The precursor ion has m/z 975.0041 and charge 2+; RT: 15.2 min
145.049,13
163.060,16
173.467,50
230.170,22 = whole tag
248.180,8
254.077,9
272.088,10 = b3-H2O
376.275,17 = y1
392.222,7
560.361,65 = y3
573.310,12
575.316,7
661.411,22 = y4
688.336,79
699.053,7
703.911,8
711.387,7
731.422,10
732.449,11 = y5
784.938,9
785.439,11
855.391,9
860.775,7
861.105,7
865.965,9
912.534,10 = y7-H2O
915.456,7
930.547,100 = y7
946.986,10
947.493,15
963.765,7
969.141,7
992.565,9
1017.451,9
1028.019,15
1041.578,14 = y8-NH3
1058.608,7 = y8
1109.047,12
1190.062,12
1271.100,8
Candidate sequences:
1) DSSVAGTTTAQPTATPSK(+229.16), 90%
Calculated mass: 1947.9952 Da; Error: -0.8 ppm; Source protein: Nucleoporin NIC96 (NIC96, G0S024); Observed mass: 1947.994 Da; Stretches of unproven order: D1-A10, P12-T13, P16-S17

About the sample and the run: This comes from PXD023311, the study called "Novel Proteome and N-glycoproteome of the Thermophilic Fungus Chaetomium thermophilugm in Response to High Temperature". The specimen is from Thermochaetoides thermophila. Conditions of this sample: strain: CGMCC 3.17990; material: mycelium; medium: CCM medium; time: 3 days growth; temperature: 30, 50 and 55 °C mixed in one TMT set; fraction: 3. enzyme=trypsin. The measurements used Q Exactive Plus as the mass spectrometer and HCD for fragmentation.